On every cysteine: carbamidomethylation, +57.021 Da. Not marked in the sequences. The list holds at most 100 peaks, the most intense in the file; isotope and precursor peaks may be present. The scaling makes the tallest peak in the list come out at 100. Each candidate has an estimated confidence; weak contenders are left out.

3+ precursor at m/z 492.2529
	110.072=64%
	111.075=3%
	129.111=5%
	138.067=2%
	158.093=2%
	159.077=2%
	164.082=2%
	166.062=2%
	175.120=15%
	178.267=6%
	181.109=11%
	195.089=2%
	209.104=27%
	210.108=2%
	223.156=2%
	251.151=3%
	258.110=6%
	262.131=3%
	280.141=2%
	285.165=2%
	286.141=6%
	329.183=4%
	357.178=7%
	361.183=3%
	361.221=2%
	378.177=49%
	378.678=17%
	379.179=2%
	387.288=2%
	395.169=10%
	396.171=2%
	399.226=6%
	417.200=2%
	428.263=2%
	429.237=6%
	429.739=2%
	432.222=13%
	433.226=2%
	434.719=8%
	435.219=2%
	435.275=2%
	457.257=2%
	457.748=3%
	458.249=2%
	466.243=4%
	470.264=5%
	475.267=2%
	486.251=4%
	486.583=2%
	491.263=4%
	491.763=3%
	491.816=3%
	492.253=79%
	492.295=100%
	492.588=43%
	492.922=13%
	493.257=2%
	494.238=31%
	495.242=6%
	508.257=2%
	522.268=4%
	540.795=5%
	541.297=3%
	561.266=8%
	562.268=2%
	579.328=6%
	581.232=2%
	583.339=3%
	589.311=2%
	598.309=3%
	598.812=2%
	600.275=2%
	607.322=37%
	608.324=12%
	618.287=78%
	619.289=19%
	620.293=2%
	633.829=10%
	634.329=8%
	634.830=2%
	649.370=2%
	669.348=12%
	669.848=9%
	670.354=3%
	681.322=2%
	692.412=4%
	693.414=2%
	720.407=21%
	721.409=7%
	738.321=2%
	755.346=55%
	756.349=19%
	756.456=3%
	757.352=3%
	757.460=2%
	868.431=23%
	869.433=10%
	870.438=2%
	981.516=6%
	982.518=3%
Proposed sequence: HAADVIIHGEAGER (99%)
Modified residues: none
Chemical formula: C62H99N21O21
Calculated monoisotopic mass: 1473.7324 Da
Mass error: +3.0 ppm
Backbone bonds with an ion: 12 of 13
Precursor neutral mass: 1473.737 Da
Fragment ions:
imm H	110.07
imm H 13C	111.08
y1-NH3	158.09
y1	175.12
a2	181.11
HG internal	195.09
b2	209.10
b2 13C	210.11
IH-CO internal	223.16
IH internal	251.15
AAD internal	258.11
b3-H2O	262.13
b3	280.14
ADV internal	286.14
AADV internal	357.18
y3	361.18
y7(2+)	378.18
y7(2+) 13C	378.68
y7(2+) 13C2	379.18
b4	395.17
b4 13C	396.17
ADVI internal	399.23
b8(2+)	429.24
b8(2+) 13C	429.74
y4	432.22
y4 13C	433.23
y8(2+)	434.72
y8(2+) 13C	435.22
b9(2+)	457.75
b9(2+) 13C	458.25
a5	466.24
p-H2O(3+)	486.25
p-H2O(3+) 13C	486.58
p(3+)	492.25
p(3+) 13C	492.59
p(3+) 13C2	492.92
p(3+) 13C3	493.26
b5	494.24
b5 13C	495.24
b10(2+)	522.27
y10(2+)	540.80
y10(2+) 13C	541.30
y5	561.27
y5 13C	562.27
a6	579.33
b6-H2O	589.31
y11(2+)	598.31
y11(2+) 13C	598.81
y6-H2O	600.28
b6	607.32
b6 13C	608.32
y6	618.29
y6 13C	619.29
y6 13C2	620.29
y12(2+)	633.83
y12(2+) 13C	634.33
y12(2+) 13C2	634.83
y13(2+)	669.35
y13(2+) 13C	669.85
y13(2+) 13C2	670.35
a7	692.41
a7 13C	693.41
b7	720.41
b7 13C	721.41
y7-NH3	738.32
y7	755.35
y7 13C	756.35
y7 13C2	757.35
y8	868.43
y8 13C	869.43
y8 13C2	870.44
y9	981.52
y9 13C	982.52

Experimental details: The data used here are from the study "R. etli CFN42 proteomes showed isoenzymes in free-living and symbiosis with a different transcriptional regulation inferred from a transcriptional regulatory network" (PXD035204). Sample species: Rhizobium etli CFN 42. Conditions of this sample: strain: CFN42; material: bacteroids from root nodules; setting: symbiosis with Phaseolus vulgaris; time: 18 days post-inoculation. The protein sample was treated with trypsin for digestion. Instrument = LTQ; fragmentation = HCD.